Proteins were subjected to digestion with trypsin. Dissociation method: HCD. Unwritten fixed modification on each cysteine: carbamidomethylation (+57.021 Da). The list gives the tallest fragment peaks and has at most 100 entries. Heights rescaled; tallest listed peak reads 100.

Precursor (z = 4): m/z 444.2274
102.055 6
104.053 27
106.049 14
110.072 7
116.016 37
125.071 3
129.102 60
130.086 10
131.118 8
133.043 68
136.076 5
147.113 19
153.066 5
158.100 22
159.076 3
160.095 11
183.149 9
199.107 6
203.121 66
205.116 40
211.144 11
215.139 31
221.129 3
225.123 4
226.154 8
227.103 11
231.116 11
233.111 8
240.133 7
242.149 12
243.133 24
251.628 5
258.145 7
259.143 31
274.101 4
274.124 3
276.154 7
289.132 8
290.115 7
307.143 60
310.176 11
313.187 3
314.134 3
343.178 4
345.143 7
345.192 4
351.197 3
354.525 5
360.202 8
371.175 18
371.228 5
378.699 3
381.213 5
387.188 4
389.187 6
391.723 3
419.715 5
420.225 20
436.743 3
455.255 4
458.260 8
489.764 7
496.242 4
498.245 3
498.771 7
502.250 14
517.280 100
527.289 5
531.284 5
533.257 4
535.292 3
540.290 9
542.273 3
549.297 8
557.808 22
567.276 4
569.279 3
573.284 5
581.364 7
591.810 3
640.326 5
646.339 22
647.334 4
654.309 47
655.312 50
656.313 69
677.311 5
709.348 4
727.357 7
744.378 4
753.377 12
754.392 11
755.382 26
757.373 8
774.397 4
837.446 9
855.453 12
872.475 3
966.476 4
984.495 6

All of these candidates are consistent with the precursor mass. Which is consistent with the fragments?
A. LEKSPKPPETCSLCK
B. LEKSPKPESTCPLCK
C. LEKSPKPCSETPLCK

The answer is LEKSPKPESTCPLCK, option B.

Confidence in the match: very strong
Assigned peaks: 102.055 is imm(E) | 129.102 is y1-18 | 130.086 is y1-17 | 133.043 is imm(C(cam)) | 147.113 is y1 | 215.139 is a2 | 225.123 is b2-18 | 243.133 is b2 | 259.143 is y4^2 | 289.132 is y2-18 | 290.115 is y2-17 | 307.143 is y2 | 313.187 is internal KSP | 314.134 is internal PES | 371.175 is internal CPL | 371.228 is b3 | 420.225 is y3 | 455.255 is b8^2 | 458.260 is b4 | 489.764 is b9-18^2 | 498.771 is b9^2 | 517.280 is y4 | 540.290 is b10-18^2 | 549.297 is b10^2 | 640.326 is internal PKPEST | 677.311 is y5 | 757.373 is y13-18^2
Looks chimeric with: MVSADAYK/2 at m/z 442.71, with 231.116 is b2 | 310.176 is y2 | 381.213 is y3 | 389.187 is b4 | 496.242 is y4 | 567.276 is y5 | 654.309 is y6 | 753.377 is y7